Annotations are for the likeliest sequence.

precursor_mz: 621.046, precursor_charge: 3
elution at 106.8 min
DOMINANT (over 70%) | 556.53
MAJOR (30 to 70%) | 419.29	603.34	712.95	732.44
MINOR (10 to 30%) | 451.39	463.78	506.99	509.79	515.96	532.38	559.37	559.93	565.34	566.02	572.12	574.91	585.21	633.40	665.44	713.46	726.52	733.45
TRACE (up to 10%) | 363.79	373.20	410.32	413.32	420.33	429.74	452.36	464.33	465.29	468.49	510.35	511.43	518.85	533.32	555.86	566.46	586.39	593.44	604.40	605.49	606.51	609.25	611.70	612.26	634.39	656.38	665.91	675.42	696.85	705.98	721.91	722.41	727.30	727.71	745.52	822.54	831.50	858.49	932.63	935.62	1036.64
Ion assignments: 419.29 is y3, 532.38 is y4, 633.40 is y5, 732.44 is y6, 831.50 is y7, 932.63 is y8, 745.52 is b5, 858.49 is b6, 465.29 is b7++, 515.96 is b8++, 565.34 is b9++, 665.44 is b11++, 506.99 is b8-H2O++, 556.53 is b9-H2O++, 712.95 is b12-H2O++, 420.33 is y3 isotope, 533.32 is y4 isotope, 634.39 is y5 isotope, 733.45 is y6 isotope
Candidate peptides:
  [+304.2071]-QIAGAIATVVTLPFR 90%
PTMs: a TMTpro tag on the N-terminus; Chemical formula: C80[13C]7H146N20[15N]2O22; Calculated mass: 1860.1158 Da; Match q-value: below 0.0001; Species: Streptomyces formicae; Observed mass: 1860.116 Da

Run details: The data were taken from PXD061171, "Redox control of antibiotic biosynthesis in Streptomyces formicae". Taxon: Streptomyces formicae. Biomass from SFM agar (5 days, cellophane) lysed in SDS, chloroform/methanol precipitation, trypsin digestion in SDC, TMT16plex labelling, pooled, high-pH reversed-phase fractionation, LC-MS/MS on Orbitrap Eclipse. Sample details: material: whole-cell biomass; medium: SFM agar; time: 5 days growth. The digesting enzyme was trypsin. Peptides were fragmented with CID and the spectra were recorded on Orbitrap Eclipse. Fragment masses are of low resolution, good to about 0.5 m/z.